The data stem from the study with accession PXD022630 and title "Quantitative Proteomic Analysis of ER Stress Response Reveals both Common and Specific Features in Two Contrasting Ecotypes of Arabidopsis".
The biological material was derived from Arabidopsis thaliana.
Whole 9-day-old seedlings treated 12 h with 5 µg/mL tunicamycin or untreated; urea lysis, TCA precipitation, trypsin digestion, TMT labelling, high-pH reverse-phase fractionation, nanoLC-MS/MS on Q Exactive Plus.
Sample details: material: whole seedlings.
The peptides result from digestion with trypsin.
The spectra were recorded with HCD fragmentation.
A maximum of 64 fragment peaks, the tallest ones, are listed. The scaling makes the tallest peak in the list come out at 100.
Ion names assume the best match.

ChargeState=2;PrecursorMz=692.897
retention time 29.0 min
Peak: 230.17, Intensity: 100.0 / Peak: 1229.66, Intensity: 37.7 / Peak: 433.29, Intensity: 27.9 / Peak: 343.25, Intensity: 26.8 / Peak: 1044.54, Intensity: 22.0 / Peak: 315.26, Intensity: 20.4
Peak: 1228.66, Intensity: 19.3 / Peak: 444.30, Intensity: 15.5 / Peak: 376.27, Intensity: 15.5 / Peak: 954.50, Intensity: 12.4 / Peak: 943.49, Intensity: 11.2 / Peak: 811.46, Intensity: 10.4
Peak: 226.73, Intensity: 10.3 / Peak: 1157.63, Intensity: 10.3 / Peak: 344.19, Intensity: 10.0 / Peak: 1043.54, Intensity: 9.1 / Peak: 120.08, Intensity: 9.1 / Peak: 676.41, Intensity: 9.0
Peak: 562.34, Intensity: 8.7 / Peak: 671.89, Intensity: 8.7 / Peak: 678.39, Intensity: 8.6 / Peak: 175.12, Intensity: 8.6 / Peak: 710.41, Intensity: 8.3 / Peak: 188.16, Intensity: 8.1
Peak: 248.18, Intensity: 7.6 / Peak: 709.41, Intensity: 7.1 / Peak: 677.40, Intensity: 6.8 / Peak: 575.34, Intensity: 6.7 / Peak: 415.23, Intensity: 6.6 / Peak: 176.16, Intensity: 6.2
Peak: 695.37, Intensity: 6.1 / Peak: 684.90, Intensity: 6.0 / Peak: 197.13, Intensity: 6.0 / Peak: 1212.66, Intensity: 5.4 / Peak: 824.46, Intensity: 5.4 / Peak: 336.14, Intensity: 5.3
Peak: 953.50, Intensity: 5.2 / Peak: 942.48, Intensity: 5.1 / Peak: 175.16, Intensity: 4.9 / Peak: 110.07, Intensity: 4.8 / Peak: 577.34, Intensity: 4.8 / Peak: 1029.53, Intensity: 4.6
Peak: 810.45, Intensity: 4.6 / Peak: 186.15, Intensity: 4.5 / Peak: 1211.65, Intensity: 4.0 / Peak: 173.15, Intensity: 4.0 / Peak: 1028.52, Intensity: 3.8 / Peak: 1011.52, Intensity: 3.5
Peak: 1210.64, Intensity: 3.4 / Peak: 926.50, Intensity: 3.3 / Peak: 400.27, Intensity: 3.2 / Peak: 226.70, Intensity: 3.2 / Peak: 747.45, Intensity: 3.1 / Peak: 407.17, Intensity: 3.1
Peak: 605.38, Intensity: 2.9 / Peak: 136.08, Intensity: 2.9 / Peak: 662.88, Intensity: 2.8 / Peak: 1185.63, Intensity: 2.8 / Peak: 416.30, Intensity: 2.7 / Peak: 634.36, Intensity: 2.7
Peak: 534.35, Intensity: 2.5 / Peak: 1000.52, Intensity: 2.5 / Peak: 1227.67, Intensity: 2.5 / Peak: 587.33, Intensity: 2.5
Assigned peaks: 376.27 is y1 +K[+229.1629], 433.29 is y2 +G, 562.34 is y3 +E, 709.41 is y4 +F, 810.45 is y5 +T, 343.25 is b1 +[+229.1629]-L, 444.30 is b2 +T, 575.34 is b3 +M, 315.26 is a1, 416.30 is a2, 120.08 is imm. F, 230.17 is tag ion
Possible sequences:
#1 [+229.1629]-LTMTFEGK[+229.1629] | 99%
Mods: a TMT 6/10/11-plex tag on the N-terminus and a TMT 6/10/11-plex tag on K8
Chemical formula: C57[13C]8H107N11[15N]2O17S
Bond coverage: 7 of 7
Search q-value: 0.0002
Species: Arabidopsis thaliana
Measured neutral mass: 1383.779 Da
Order not fixed by the main ion series: none